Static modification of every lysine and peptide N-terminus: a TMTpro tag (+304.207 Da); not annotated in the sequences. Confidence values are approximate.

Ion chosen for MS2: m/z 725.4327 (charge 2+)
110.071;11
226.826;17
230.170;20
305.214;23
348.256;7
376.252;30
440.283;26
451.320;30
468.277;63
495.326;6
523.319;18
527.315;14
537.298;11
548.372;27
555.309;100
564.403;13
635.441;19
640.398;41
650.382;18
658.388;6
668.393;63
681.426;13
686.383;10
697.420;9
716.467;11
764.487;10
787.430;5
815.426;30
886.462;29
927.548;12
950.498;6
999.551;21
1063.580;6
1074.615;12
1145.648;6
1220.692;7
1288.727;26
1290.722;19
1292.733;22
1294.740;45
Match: AFYEALK (99%)
Modifications: only the fixed ones
Theoretical neutral mass: 1448.8524 Da
Bonds covered: 6 of 6
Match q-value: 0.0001
Residues whose order the peaks leave open: none
Fragment annotation: 815.426: b4, 451.320: y1, 376.252: b1, 886.462: b5, 305.214: whole tag, 999.551: b6, 635.441: y3, 523.319: b2, 564.403: y2, 927.548: y5, 1074.615: y6, 764.487: y4, 686.383: b3, 348.256: a1, 495.326: a2, 658.388: a3, 787.430: a4

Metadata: Digestion protease: trypsin. These spectra were measured on Orbitrap Fusion Lumos.